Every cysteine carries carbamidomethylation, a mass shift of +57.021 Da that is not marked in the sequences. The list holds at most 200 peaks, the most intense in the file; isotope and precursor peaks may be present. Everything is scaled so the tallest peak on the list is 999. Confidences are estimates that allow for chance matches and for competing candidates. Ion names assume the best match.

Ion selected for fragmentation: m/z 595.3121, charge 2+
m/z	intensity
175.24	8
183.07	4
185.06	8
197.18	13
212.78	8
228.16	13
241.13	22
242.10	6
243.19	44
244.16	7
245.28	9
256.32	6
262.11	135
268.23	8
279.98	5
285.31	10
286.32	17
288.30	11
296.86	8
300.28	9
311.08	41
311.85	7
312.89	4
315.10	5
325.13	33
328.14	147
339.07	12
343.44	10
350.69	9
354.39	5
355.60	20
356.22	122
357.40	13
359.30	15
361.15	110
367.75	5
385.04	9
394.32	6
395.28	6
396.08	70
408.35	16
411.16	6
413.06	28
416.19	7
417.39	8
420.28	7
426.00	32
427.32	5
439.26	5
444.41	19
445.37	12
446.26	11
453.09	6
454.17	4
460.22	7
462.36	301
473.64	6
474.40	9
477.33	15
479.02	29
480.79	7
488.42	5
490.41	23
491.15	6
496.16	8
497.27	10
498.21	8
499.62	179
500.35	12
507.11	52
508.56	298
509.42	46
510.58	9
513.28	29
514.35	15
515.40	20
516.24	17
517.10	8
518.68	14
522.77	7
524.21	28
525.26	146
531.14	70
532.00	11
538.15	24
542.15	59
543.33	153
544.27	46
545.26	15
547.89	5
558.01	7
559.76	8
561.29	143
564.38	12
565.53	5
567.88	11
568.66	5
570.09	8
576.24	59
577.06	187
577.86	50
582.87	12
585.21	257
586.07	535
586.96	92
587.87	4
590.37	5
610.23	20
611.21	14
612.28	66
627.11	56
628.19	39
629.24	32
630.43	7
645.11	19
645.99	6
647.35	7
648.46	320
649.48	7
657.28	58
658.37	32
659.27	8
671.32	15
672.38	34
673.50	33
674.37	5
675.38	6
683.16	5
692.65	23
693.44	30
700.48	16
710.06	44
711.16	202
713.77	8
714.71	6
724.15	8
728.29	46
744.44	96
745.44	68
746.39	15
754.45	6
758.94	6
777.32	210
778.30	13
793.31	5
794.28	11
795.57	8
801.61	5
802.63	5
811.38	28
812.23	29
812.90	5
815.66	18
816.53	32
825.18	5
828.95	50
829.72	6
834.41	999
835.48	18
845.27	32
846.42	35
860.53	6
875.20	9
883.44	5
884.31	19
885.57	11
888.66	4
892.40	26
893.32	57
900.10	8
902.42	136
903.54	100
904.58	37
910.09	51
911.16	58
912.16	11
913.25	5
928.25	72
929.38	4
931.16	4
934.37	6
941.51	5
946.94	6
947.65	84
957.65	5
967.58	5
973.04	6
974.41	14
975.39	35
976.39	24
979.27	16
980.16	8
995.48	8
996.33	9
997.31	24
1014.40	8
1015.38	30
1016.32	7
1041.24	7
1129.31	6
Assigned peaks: 243.19 [b3] | 262.11 [y2] | 328.14 [a4] | 356.22 [b4] | 357.40 [b4 13C] | 361.15 [y3] | 396.08 [b5-17] | 413.06 [b5] | 462.36 [y4] | 524.21 [b6-18] | 525.26 [b6-17] | 542.15 [b6] | 543.33 [y5-18] | 561.29 [y5] | 586.07 [parent-18(2+)] | 612.28 [b7-17] | 648.46 [y6] | 649.48 [y6 13C] | 711.16 [b8-17] | 728.29 [b8] | 777.32 [y7] | 778.30 [y7 13C] | 811.38 [b9-18] | 816.53 [y8-18] | 834.41 [y8] | 835.48 [y8 13C] | 947.65 [y9] | 1015.38 [b11] | 1016.32 [b11 13C]
Call: AGNLGESVTVSR
Est. probability: 0.99
Other contenders: none
Mods: none
Elemental formula: C48H84N16O19
Calculated mass: 1188.6099 Da
Precursor mass error: -0.2 ppm
Protein match: 60S ribosomal protein L22-2, putative, expressed (bip108, Q762A6)
Residues: 57-68
Protein's organism: Oryza sativa
Neutral mass: 1188.610 Da

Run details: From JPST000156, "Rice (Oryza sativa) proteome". The specimen is from Oryza sativa. Tryptic digests of cultured rice cell proteins, optionally fractionated by SCX or IEF; nanoLC-MS/MS on an LTQ Orbitrap hybrid ion trap-orbitrap. Recorded for this sample: material: undifferentiated cultured cells; extract: tryptic digest; fraction: SCX fraction 1. Proteins were cut into peptides with trypsin. Mass spectrometer used: LTQ Orbitrap. MS2 resolution: low (0.5 m/z tolerance).